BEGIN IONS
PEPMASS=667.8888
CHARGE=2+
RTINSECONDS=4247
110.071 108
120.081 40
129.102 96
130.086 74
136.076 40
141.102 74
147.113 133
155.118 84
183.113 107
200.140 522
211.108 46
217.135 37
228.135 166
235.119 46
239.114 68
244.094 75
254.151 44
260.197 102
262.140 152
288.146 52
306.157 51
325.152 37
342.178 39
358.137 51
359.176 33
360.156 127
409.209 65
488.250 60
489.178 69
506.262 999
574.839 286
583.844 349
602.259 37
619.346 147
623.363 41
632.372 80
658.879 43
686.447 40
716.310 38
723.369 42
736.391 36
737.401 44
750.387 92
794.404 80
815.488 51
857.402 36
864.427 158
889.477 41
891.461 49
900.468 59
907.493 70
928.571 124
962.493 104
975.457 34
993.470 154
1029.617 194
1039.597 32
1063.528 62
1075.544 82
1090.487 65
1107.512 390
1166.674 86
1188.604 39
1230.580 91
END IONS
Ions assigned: 147.113 = y1 | 260.197 = y2 | 686.447 = y6 | 815.488 = y7 | 928.571 = y8 | 1029.617 = y9 | 1166.674 = y10 | 583.844 = y10++ | 632.372 = y11++ | 306.157 = b3 | 891.461 = b8 | 962.493 = b9 | 129.102 = y1-H2O | 130.086 = y1-NH3 | 574.839 = y10-H2O++ | 623.363 = y11-H2O++ | 288.146 = b3-H2O | 141.102 = a2 | 658.879 = precursor-H2O++ | 110.071 = imm H
Peptide call: APHTLELEAILK, probability 99%
Calculated monoisotopic mass: 1333.7606 Da | Matched intensity: 31% | Backbone bonds with an ion: 10 of 11 | Protein: Rhoptry neck protein RON3 (RON3, S8EX30) | Protein positions: 541-552 | Neutral mass: 1333.763 Da
Another precursor seems to contribute: NLNENMLPFDK (2+, m/z 667.82): 228.135 = b2 | 262.140 = y2 | 342.178 = b3 | 409.209 = y3 | 506.262 = y4 | 619.346 = y5 | 750.387 = y6 | 864.427 = y7 | 993.470 = y8 | 1107.512 = y9

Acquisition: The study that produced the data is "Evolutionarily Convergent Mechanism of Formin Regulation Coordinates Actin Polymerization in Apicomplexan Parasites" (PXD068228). Organism(s): Toxoplasma gondii ME49. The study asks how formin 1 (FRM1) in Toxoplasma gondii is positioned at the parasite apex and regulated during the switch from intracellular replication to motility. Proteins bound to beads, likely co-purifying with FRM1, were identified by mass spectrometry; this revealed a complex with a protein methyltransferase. Proteins were proteolysed with trypsin. For these measurements the instrument was Orbitrap Eclipse.